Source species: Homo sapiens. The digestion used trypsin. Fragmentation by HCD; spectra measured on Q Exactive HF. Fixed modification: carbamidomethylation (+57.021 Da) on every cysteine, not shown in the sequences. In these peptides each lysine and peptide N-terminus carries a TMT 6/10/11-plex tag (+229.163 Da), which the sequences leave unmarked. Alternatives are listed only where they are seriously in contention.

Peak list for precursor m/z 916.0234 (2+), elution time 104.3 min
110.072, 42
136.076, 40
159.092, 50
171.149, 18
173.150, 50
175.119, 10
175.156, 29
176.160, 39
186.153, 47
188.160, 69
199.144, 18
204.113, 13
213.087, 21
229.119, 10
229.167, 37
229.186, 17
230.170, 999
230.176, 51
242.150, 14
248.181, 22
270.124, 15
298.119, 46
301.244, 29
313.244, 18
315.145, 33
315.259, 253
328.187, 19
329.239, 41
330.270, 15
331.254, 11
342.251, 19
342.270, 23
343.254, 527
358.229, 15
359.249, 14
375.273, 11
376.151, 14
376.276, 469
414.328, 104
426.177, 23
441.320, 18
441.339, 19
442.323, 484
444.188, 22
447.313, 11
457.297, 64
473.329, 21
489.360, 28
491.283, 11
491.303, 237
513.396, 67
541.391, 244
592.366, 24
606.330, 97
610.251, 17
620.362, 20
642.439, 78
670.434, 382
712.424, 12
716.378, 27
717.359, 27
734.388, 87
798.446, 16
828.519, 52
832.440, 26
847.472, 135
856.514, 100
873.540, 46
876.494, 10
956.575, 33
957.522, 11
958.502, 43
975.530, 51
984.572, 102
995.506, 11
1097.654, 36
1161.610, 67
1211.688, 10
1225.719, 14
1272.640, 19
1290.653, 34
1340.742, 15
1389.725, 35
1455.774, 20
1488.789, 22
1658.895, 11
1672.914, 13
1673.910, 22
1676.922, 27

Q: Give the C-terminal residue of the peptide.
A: K, that is, lysine.

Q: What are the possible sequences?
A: LVVEWQLQDDK, almost certain, 99%

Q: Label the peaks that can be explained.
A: 230.17 [tag ion], 343.25 [b1], 442.32 [b2], 376.28 [y1], 670.43 [b4], 315.26 [a1], 541.39 [b3], 491.30 [y2], 847.47 [y5], 414.33 [a2], 984.57 [b6], 856.51 [b5], 606.33 [y3], 734.39 [y4], 642.44 [a4], 513.40 [a3], 1161.61 [y7], 828.52 [a5], 975.53 [y6], 159.09 [immonium W], 958.50 [y6-NH3], 1097.65 [b7], 1389.73 [y9], 1290.65 [y8], 315.15 [internal WQ], 956.58 [a6], 717.36 [y4-NH3], 716.38 [y4-H2O], 426.18 [internal EWQ-H2O], 1488.79 [y10], 444.19 [internal EWQ], 1455.77 [b10], 328.19 [internal VVE], 1272.64 [y8-H2O], 199.14 [internal VV], 171.15 [internal VV-CO], 1340.74 [b9], 1225.72 [b8], 242.15 [internal QL], 359.25 [y1-NH3], 957.52 [y6-H2O], 229.12 [internal VE]

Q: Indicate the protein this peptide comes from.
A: NPC intracellular cholesterol transporter 2 (NPC2, P61916), residues 124 to 134.

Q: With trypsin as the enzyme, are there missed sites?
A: None were missed.